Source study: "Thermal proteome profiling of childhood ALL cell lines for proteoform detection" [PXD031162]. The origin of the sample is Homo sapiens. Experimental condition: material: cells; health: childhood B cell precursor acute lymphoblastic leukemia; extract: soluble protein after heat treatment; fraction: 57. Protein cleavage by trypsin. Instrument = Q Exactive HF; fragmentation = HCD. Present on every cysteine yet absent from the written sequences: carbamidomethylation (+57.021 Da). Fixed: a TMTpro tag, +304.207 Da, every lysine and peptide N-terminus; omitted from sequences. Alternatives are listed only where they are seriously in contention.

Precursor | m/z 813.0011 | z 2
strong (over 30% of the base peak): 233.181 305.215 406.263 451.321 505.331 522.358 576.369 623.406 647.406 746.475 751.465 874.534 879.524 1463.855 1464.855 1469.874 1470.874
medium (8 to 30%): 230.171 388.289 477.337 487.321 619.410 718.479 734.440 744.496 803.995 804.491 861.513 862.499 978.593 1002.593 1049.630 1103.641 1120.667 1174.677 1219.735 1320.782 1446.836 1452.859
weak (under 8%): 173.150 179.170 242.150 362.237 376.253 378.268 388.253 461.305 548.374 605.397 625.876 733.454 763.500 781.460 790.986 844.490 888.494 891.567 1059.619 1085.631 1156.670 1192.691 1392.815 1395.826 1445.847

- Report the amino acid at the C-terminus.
  Lysine, written K.

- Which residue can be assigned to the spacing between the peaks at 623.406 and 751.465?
  The spacing of 128.059 matches glutamine (Q), whose residue mass is 128.059.

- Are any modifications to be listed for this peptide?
  Negative.

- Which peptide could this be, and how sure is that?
  TVAAVQQTAK, high

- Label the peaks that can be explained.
  int. VAA (242.150); intact tag (305.215); a1 (378.268); b1 (406.263); y1 (451.321); a2 (477.337); b2-H2O (487.321); b2 (505.331); y2 (522.358); a3 (548.374); b3 (576.369); y3-H2O (605.397); a4 (619.410); y3 (623.406); b4 (647.406); a5 (718.479); y4-H2O (733.454); y4-NH3 (734.440); b5 (746.475); y4 (751.465); precursor-H2O(2+) (803.995); precursor-NH3(2+) (804.491); y5-H2O (861.513); y5-NH3 (862.499); b6 (874.534); y5 (879.524); y6 (978.593); b7 (1002.593); y7 (1049.630); b8-H2O (1085.631); b8 (1103.641); y8 (1120.667); b9-H2O (1156.670); b9 (1174.677); y9 (1219.735)

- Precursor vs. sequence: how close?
  The calculated m/z comes out at 812.9975, for an error of +4.4 ppm.